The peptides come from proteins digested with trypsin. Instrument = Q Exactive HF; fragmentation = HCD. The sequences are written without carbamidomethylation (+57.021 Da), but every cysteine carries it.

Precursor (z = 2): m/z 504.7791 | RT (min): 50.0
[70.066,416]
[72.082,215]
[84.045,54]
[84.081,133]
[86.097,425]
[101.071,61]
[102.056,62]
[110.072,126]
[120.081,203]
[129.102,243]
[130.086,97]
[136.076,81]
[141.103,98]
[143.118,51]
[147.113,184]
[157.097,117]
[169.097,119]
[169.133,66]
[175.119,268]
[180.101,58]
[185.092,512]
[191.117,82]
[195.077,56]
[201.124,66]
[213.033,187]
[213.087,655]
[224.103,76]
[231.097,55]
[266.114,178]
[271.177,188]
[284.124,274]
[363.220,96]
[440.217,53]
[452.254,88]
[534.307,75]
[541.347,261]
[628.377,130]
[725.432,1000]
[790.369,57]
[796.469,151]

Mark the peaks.
y1 +R = 175.119 | y5 = 541.347 | y5²⁺ = 271.177 | y6 +S = 628.377 | y7 +P = 725.432 | y7²⁺ = 363.220 | y8 +A = 796.469 | b2 +DP = 213.087 | b3 +A = 284.124 | b2-H2O = 195.077 | b3-H2O = 266.114 | a2 = 185.092 | internal PA-CO = 141.103 | internal PA = 169.097 | internal PSPAV = 452.254 | immonium P = 70.066 | immonium V = 72.082

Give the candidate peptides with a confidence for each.
DPAPSPAVVR (confidence 0.99)

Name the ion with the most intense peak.
For m/z 725.432, the assignment is y7: the last 7 residues (PSPAVVR), charge 1+.